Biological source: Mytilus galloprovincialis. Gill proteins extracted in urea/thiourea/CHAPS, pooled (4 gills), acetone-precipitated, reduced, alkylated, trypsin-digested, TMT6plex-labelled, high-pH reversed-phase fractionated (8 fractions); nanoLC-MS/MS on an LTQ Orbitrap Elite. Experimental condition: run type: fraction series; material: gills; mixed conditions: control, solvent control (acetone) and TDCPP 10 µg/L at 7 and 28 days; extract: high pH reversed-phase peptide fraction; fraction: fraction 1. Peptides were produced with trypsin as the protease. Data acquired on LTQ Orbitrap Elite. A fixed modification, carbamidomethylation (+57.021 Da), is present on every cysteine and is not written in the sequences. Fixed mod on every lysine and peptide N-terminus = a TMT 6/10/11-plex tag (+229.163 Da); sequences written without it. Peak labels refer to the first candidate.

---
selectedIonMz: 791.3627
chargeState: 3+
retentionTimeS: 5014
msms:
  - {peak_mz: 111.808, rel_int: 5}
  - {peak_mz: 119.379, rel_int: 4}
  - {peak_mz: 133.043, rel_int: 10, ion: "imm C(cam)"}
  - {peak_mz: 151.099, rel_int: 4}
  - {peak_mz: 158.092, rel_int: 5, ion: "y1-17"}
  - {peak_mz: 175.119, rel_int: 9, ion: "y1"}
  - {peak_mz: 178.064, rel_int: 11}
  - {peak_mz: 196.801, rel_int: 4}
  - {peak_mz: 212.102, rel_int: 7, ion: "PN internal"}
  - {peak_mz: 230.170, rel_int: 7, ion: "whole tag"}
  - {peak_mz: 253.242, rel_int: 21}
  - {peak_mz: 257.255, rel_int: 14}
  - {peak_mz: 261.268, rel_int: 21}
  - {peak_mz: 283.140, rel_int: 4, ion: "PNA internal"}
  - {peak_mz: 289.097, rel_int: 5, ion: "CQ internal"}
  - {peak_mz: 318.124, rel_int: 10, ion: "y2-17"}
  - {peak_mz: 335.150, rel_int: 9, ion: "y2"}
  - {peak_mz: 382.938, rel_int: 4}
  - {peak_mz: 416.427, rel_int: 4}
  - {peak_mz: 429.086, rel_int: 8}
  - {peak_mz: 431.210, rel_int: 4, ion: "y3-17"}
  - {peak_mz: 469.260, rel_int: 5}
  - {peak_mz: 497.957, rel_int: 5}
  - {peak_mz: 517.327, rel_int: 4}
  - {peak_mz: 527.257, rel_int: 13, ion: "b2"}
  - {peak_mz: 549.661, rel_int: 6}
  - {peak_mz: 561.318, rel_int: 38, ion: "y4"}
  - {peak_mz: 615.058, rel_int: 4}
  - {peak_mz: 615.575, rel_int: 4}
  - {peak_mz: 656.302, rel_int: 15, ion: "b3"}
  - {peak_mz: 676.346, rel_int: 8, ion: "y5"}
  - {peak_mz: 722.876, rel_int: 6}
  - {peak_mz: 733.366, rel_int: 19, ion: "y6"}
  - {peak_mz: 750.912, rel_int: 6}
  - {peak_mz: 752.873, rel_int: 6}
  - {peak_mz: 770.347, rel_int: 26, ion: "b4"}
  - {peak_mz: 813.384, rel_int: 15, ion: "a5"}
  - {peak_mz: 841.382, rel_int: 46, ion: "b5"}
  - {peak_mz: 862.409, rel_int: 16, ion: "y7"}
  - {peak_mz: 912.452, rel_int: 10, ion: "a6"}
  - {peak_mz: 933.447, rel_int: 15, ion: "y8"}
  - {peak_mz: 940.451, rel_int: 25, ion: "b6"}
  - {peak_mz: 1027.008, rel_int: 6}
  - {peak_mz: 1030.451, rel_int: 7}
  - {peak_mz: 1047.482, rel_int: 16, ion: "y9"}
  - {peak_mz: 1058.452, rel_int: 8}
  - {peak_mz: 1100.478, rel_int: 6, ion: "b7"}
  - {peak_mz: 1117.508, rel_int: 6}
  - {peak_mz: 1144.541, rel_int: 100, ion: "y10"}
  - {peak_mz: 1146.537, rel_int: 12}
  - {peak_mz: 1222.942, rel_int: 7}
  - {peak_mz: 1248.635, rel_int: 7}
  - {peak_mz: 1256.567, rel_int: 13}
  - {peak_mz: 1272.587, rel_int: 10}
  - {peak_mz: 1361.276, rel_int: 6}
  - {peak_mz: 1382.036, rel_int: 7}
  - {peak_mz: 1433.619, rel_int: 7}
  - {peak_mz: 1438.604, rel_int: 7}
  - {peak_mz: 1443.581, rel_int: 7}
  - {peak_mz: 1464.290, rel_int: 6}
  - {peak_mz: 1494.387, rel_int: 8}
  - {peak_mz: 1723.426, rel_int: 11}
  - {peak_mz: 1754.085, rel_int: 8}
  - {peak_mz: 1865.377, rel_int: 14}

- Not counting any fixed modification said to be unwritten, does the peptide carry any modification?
  No, nothing to report.

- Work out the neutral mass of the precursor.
  Neutral mass = 3 × (m/z − 1.00728) = 2371.066 Da.

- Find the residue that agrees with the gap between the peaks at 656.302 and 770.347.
  The match is asparagine (N): gap 114.045, residue mass 114.043.

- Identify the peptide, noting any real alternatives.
  CHENAVCQPNAEGDLLCR (firm, 99%)

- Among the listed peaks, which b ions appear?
  b2, b3, b4, b5, b6 and b7.

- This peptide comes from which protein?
  Uncharacterized protein (MGAL_10B020862, A0A8B6ERS9), residues 680 to 697 (not unique: other genes encoding it, 1).